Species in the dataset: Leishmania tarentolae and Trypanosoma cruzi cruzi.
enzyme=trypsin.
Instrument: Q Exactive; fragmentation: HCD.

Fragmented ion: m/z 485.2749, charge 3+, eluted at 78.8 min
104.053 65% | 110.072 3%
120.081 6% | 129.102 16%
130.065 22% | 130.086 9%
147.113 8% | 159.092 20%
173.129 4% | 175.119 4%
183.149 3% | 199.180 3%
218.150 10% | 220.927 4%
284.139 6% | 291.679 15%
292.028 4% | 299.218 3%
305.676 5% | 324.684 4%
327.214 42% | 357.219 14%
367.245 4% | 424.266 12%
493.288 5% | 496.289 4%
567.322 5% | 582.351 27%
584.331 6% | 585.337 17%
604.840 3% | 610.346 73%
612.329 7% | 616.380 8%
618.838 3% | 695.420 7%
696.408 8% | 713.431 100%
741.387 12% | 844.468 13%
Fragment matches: 147.113 = y1+ +K, 218.150 = y2+ +A, 616.380 = y5+ +LRE, 713.431 = y6+ +P, 357.219 = y6++, 844.468 = y7+ +M, 327.214 = b3+ +RVA, 424.266 = b4+ +P, 610.346 = b5+ +W, 305.676 = b5++, 741.387 = b6+ +M, 618.838 = b10++, 129.102 = y1-H2O+, 130.086 = y1-NH3+, 695.420 = y6-H2O+, 696.408 = y6-NH3+, 120.081 = b2-NH3++, 299.218 = a3+, 582.351 = a5+, 284.139 = int(PW), 367.245 = int(PLR), 496.289 = int(PLRE), 567.322 = int(PLREA), 104.053 = imm M, 159.092 = imm W
Ranked matches: {"RVAPWMPLREAK": "99%"}
PTMs: none | Chemical formula: C66H108N20O15S | Bonds covered: 7 of 11